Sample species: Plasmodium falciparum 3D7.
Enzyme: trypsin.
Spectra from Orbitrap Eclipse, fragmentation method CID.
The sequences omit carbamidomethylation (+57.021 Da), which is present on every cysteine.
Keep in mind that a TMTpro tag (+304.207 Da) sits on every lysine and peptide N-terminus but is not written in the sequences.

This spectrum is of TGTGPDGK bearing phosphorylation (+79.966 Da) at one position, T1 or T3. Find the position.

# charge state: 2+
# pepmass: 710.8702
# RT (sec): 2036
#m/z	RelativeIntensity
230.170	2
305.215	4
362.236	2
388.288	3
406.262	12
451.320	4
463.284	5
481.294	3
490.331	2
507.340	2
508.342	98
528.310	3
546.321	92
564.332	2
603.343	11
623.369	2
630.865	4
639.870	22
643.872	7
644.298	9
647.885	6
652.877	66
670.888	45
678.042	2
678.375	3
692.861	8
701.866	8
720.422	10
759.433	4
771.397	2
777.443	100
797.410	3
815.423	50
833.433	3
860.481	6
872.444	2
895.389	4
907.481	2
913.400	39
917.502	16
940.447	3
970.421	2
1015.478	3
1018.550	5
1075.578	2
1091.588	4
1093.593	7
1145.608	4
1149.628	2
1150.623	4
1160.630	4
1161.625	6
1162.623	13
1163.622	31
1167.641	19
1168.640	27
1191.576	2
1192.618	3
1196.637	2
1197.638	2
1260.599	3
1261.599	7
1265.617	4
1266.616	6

ion(s): b1 at 406.262, b2 at 463.284 and y7 at 1015.478 | fits: T3 | does not fit: T1. The modified residue is T3: TGT[+79.9663]GPDGK.

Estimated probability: 0.99
Ions assigned:
  451.320 y1
  508.342 y2
  623.369 y3
  720.422 y4
  777.443 y5
  1015.478 y7
  406.262 b1
  463.284 b2
  644.298 b3
  913.400 b6
  970.421 b7
  490.331 y2-H2O
  759.433 y5-H2O
  860.481 y6-H3PO4
  940.447 y6-H2O
  917.502 y7-H3PO4
  546.321 b3-H3PO4
  603.343 b4-H3PO4
  815.423 b6-H3PO4
  895.389 b6-H2O
  872.444 b7-H3PO4
  701.866 p-H2O++
  305.215 tag ion